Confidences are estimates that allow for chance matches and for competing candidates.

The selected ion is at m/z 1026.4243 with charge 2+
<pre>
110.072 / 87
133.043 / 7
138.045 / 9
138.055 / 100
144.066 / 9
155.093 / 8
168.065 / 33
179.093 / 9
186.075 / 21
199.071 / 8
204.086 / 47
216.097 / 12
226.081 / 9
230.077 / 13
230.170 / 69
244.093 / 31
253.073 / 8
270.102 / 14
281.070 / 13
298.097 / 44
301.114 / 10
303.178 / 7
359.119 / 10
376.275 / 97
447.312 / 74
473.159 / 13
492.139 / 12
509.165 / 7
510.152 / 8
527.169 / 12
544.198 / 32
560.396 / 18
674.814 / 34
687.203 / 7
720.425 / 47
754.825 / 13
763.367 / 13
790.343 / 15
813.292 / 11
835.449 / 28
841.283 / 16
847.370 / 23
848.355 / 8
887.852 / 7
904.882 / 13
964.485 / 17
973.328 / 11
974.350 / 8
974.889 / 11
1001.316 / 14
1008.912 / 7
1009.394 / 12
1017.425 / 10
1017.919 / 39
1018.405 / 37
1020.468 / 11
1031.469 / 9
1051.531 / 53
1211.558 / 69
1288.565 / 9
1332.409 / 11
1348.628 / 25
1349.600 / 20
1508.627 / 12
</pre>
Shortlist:
1. NEDNAC[Carbamidomethyl]HC[Carbamidomethyl]SEDC[Carbamidomethyl]LAK[TMT6plex] | 99%
Monoisotopic mass: 2050.8346 Da
Precursor mass error: -0.3 ppm
Bond coverage: 13 of 14
Source protein: Autotaxin (ENPP2, A0A8C0YTW1)
Neutral mass: 2050.834 Da
Marked peaks:
<pre>
110.072 / 87 H immonium
133.043 / 7 C(cam) immonium
138.045 / 9 ?
138.055 / 100 ?
144.066 / 9 ?
155.093 / 8 ?
168.065 / 33 ?
179.093 / 9 ?
186.075 / 21 ?
199.071 / 8 ?
204.086 / 47 ?
216.097 / 12 a2
226.081 / 9 b2-H2O
230.077 / 13 int(DN)
230.170 / 69 intact tag
244.093 / 31 b2
253.073 / 8 ?
270.102 / 14 int(C[Carbamidomethyl]H-CO)
281.070 / 13 ?
298.097 / 44 int(C[Carbamidomethyl]H)
301.114 / 10 int(DNA)
303.178 / 7 ?
359.119 / 10 b3
376.275 / 97 y1
447.312 / 74 y2
473.159 / 13 b4
492.139 / 12 int(C[Carbamidomethyl]SED)
509.165 / 7 ?
510.152 / 8 ?
527.169 / 12 b5-NH3
544.198 / 32 b5
560.396 / 18 y3
674.814 / 34 y9(2+)
687.203 / 7 b6-NH3
720.425 / 47 y4
754.825 / 13 y10(2+)
763.367 / 13 ?
790.343 / 15 y11(2+)
813.292 / 11 a7
835.449 / 28 y5
841.283 / 16 b7
847.370 / 23 y12(2+)
848.355 / 8 ?
887.852 / 7 ?
904.882 / 13 y13(2+)
964.485 / 17 y6
973.328 / 11 a8
974.350 / 8 ?
974.889 / 11 ?
1001.316 / 14 b8
1008.912 / 7 ?
1009.394 / 12 ?
1017.425 / 10 precursor-H2O(2+)
1017.919 / 39 precursor-NH3(2+)
1018.405 / 37 ?
1020.468 / 11 ?
1031.469 / 9 ?
1051.531 / 53 y7
1211.558 / 69 y8
1288.565 / 9 ?
1332.409 / 11 b11
1348.628 / 25 y9
1349.600 / 20 ?
1508.627 / 12 y10
</pre>

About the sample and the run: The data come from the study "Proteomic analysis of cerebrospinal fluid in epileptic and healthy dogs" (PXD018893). Origin (species): Canis lupus familiaris. The protease used was trypsin. The instrument in this experiment was Q Exactive Plus.